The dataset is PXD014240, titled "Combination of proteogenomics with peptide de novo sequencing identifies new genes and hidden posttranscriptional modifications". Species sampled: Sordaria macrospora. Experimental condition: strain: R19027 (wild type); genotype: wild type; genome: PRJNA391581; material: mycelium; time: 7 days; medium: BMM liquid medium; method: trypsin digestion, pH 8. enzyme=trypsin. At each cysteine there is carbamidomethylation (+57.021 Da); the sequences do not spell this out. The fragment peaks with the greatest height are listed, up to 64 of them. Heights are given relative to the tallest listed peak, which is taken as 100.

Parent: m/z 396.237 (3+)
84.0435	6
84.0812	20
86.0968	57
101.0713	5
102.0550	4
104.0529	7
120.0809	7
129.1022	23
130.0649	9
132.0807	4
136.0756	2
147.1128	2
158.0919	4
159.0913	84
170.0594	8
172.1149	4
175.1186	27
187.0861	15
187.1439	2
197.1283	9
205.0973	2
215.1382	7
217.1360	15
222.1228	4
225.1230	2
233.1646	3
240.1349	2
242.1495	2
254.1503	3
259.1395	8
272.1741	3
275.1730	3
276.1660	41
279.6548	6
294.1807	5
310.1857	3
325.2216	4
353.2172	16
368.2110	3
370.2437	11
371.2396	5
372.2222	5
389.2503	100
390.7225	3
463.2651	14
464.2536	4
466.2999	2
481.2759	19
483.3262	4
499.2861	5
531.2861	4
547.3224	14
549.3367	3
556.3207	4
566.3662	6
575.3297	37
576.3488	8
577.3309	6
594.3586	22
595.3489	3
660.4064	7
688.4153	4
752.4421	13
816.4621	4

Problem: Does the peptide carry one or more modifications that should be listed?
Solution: Modifications to report: none.

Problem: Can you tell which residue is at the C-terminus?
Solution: Arginine, i.e. R.

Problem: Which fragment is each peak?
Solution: {"y1+ +R": 175.1186, "y2+ +T": 276.1660, "y3+ +L": 389.2503, "y4+ +W": 575.3297, "y5+ +L": 688.4153, "b4+": 499.2861, "y1-NH3+": 158.0919, "y2-NH3+": 259.1395, "y3-H2O+": 371.2396, "y3-NH3+": 372.2222, "y4-NH3++": 279.6548, "b2-H2O+": 225.1230, "b3-H2O+": 353.2172, "b4-H2O+": 481.2759, "b5-H2O+": 594.3586, "b5-NH3+": 595.3489, "b6-H2O++": 390.7225, "a1+": 102.0550, "a2+": 215.1382, "int(QL)": 242.1495, "int(LKQ)": 370.2437, "int(LKQL)": 483.3262, "int(KQLW)": 556.3207, "imm(E-H2O)": 84.0435, "imm(K-NH3)": 84.0812, "imm(L/I)": 86.0968, "imm(Q)": 101.0713, "imm(W)": 159.0913}

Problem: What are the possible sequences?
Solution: ELKQLWLTR
ID confidence: secure, 99%

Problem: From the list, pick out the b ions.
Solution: b4.

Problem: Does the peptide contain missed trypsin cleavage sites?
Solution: 1, namely after K3.

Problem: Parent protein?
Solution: Actin-related protein 2 (SMACR_06923, A0A8S8ZVW7), residues 323 to 331.

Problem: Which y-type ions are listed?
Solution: y1, y2, y3, y4 and y5.